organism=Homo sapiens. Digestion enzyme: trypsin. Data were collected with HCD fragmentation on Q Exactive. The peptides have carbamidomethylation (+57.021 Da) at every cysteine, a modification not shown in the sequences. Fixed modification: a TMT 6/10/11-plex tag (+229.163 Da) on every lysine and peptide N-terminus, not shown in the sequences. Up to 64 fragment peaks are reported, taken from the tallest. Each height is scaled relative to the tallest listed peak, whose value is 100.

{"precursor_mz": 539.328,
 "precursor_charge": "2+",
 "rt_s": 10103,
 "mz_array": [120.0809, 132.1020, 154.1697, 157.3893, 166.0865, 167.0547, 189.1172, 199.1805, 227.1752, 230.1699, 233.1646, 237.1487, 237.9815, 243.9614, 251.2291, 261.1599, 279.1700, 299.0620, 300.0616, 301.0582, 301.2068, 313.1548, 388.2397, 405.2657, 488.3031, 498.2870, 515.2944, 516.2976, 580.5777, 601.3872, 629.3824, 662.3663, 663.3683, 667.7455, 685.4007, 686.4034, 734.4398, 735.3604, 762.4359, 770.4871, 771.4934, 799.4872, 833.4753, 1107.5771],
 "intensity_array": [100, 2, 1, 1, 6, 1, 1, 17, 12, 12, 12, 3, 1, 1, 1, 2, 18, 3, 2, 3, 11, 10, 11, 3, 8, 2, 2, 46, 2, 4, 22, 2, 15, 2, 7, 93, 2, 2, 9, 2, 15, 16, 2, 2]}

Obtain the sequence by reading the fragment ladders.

The 2+ precursor at m/z 539.328 corresponds to a neutral mass of 1076.641 Da.

The b ladder begins at 1.007 (a proton) and is read from the N-terminus:
b1 301.2068: +300.1995 = A with the terminal +229.16
b2 388.2397: +87.0329 = S
b3 516.2976: +128.0579 = Q
b4 629.3824: +113.0848 = L/I
b5 686.4034: +57.0210 = G
b6 799.4872: +113.0838 = L/I
Interval from the last b ion to the full peptide (MH+ less H2O): 260.15 = possibly F + L/I

What the steps support is ASQLGL(260.15 Da); they leave the rest open. L = Leu or Ile.

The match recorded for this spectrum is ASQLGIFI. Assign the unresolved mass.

260.15 = FI (calculated 260.152)
Its calculated mass is 1076.643 Da, and the precursor gives 1076.641.

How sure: near certain
Identified fragments: 120.0809 imm F, 132.1020 y1, 230.1699 intact tag, 261.1599 y2-18, 279.1700 y2, 301.2068 b1, 388.2397 b2, 488.3031 a3, 498.2870 b3-18, 516.2976 b3, 601.3872 a4, 629.3824 b4, 686.4034 b5, 771.4934 a6, 799.4872 b6